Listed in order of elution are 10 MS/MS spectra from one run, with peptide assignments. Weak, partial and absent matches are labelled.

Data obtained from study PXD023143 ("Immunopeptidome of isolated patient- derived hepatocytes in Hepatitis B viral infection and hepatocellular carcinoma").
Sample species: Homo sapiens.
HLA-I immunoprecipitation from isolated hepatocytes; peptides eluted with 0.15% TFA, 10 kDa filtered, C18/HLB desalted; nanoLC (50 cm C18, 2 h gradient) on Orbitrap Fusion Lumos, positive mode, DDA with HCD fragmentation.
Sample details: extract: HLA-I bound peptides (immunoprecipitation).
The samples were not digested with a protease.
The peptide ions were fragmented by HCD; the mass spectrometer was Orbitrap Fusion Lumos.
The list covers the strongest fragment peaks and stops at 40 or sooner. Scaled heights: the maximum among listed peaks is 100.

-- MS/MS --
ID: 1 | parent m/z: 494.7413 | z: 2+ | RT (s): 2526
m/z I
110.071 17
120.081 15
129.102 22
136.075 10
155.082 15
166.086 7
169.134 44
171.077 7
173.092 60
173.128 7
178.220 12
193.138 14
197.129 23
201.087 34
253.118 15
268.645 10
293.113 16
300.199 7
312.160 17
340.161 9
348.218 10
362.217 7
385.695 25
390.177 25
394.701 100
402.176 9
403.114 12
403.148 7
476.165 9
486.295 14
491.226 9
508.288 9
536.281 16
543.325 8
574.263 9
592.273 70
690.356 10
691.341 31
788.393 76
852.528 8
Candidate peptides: {"AEPVTTHSF": "99%"}
Modified residues: none; Formula: C44H65N11O15; Protein match: Caveolin-2 (CAV2, P51636); Precursor neutral mass: 987.468 Da
Peak labels: 166.086 y1; 253.118 y2; 390.177 y3; 491.226 y4; 592.273 y5; 691.341 y6; 788.393 y7; 394.701 y7^2+; 201.087 b2; 574.263 y5-H2O; 385.695 y7-H2O^2+; 173.092 a2; 169.134 internal PV-CO; 197.129 internal PV; 340.161 internal TTH; 536.281 internal PVTTH; 110.071 H immonium; 120.081 F immonium

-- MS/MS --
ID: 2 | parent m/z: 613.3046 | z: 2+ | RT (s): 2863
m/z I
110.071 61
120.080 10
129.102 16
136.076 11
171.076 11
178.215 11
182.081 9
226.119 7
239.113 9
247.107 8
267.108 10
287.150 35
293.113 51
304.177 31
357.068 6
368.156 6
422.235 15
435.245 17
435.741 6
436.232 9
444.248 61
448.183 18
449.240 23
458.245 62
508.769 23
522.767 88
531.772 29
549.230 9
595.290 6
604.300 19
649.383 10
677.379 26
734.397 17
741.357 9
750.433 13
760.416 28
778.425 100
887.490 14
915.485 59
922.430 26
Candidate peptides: {"FRPLYTHEY": "99%"}
Modified residues: none; Formula: C59H80N14O15; Protein match: Translocation protein SEC62 (SEC62, Q99442); Precursor neutral mass: 1224.595 Da
Peak labels: 182.081 y1; 448.183 y3; 549.230 y4; 922.430 y7; 304.177 b2; 677.379 b5; 778.425 b6; 915.485 b7; 458.245 b7^2+; 522.767 b8^2+; 293.113 y2-H2O; 287.150 b2-NH3; 760.416 b6-H2O; 449.240 b7-H2O^2+; 649.383 a5; 750.433 a6; 887.490 a7; 604.300 precursor-H2O^2+; 239.113 internal TH; 267.108 internal HE; 368.156 internal THE; 741.357 internal PLYTHE; 110.071 H immonium; 120.080 F immonium; 136.076 Y immonium

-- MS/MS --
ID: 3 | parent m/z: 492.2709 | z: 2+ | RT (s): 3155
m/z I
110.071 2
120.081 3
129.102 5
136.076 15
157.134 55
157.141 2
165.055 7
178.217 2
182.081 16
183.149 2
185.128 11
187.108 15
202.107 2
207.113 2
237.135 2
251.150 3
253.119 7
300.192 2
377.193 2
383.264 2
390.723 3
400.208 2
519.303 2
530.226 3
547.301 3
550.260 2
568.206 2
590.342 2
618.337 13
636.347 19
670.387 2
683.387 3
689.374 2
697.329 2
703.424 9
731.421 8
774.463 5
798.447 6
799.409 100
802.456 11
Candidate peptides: {"AIYGRGIAY": "90%"}
Modified residues: none; Formula: C46H70N12O12; Protein match: Tetratricopeptide repeat protein 13 (TTC13, Q8NBP0); Precursor neutral mass: 982.527 Da
Peak labels: 182.081 y1; 253.119 y2; 636.347 y6; 799.409 y7; 400.208 y7^2+; 185.128 b2; 618.337 b6; 731.421 b7; 802.456 b8; 157.134 a2; 590.342 a6; 703.424 a7; 774.463 a8; 377.193 internal YGR; 136.076 Y immonium

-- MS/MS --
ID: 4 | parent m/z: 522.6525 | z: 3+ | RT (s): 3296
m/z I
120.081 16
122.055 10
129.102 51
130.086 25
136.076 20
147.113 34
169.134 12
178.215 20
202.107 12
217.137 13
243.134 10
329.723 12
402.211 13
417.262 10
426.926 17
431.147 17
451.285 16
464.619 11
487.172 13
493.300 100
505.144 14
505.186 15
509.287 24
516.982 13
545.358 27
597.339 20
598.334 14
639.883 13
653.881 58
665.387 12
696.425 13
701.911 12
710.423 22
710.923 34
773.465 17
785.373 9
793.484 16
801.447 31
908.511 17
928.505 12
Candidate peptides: {"RLFKIDKEYLLK": "99%"}
Modified residues: none; Formula: C75H124N18O18; Protein match: Diamine acetyltransferase 1 (SAT1, P21673); Precursor neutral mass: 1564.936 Da
Peak labels: 147.113 y1; 665.387 y5; 793.484 y6; 908.511 y7; 417.262 b3; 545.358 b4; 329.723 b5^2+; 773.465 b6; 451.285 b7^2+; 597.339 b9^2+; 653.881 b10^2+; 710.423 b11^2+; 129.102 y1-H2O; 130.086 y1-NH3; 639.883 y10-H2O^2+; 696.425 y11-H2O^2+; 701.911 b11-NH3^2+; 516.982 precursor-NH3^3+; 120.081 F immonium; 136.076 Y immonium; 710.923 b11^2+ M+1

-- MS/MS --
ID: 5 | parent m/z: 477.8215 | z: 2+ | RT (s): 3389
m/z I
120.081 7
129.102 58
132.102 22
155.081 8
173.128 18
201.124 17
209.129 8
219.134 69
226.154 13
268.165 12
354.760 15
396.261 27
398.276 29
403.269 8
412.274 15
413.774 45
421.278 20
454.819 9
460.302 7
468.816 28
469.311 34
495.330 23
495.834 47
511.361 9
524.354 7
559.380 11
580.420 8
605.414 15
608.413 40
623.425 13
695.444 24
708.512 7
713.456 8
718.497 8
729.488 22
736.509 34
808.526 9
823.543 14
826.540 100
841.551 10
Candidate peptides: {"KPGLKVLSI": "99%"}
Modified residues: none; Formula: C45H83N11O11; Protein match: Monocyte differentiation antigen CD14 (CD14, P08571); Precursor neutral mass: 953.628 Da
Peak labels: 132.102 y1; 219.134 y2; 559.380 y5; 729.488 y7; 826.540 y8; 413.774 y8^2+; 226.154 b2; 396.261 b4; 524.354 b5; 623.425 b6; 736.509 b7; 823.543 b8; 412.274 b8^2+; 201.124 y2-H2O; 808.526 y8-H2O; 209.129 b2-NH3; 605.414 b6-H2O; 718.497 b7-H2O; 403.269 b8-H2O^2+; 708.512 a7; 468.816 precursor-H2O^2+; 469.311 precursor-NH3^2+; 155.081 internal PG; 268.165 internal PGL; 398.276 internal GLKV; 495.330 internal PGLKV; 608.413 internal PGLKVL

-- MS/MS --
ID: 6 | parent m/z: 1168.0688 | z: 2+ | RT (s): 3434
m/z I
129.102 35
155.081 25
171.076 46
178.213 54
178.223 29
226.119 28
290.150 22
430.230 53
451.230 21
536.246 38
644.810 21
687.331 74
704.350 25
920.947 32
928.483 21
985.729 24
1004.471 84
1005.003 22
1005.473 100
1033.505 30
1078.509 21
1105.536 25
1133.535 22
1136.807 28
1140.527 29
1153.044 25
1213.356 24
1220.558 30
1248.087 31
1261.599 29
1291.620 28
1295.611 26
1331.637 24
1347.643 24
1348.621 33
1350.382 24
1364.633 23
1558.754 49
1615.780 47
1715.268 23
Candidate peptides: unknown
Precursor neutral mass: 2334.123 Da

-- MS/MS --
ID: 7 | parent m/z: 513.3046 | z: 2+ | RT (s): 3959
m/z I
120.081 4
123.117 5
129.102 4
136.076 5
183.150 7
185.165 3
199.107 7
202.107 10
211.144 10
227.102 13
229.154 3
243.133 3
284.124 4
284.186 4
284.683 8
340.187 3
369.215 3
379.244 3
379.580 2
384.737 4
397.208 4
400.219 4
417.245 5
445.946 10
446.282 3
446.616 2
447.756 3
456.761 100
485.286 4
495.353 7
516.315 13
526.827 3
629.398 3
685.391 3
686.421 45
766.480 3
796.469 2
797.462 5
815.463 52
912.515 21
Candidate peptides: {"LPEGIVEIR": "98%"}
Modified residues: none; Formula: C46H80N12O14; Protein match: Slit homolog 3 protein (SLIT3, O75094); Precursor neutral mass: 1024.595 Da
Peak labels: 417.245 y3; 516.315 y4; 629.398 y5; 686.421 y6; 815.463 y7; 912.515 y8; 456.761 y8^2+; 211.144 b2; 340.187 b3; 397.208 b4; 400.219 y3-NH3; 447.756 y8-H2O^2+; 183.150 a2; 369.215 a4; 199.107 internal PE-CO; 227.102 internal PE; 243.133 internal EI; 284.124 internal PEG

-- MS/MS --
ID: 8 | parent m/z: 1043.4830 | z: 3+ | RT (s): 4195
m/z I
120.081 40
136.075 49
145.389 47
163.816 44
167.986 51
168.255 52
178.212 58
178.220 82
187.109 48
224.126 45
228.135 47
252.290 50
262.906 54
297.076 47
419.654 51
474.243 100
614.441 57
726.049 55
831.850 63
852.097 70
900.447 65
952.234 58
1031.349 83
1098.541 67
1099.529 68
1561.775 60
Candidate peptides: no reliable match
Precursor neutral mass: 3127.427 Da

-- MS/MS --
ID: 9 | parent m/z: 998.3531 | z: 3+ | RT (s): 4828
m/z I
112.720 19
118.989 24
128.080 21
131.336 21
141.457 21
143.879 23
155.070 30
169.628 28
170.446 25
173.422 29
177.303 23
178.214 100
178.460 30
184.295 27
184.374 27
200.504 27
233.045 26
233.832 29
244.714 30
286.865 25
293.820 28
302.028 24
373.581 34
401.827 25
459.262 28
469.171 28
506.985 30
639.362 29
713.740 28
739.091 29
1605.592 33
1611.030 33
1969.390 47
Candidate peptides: not identified
Precursor neutral mass: 2992.037 Da

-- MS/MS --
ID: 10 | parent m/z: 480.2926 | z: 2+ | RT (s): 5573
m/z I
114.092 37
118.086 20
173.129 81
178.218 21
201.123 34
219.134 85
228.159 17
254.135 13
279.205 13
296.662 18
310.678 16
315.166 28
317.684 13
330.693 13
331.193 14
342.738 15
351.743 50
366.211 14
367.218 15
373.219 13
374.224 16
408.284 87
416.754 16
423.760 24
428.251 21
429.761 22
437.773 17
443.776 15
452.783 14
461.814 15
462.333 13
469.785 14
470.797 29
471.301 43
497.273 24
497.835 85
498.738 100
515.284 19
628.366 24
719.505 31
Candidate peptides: not identified
Precursor neutral mass: 958.571 Da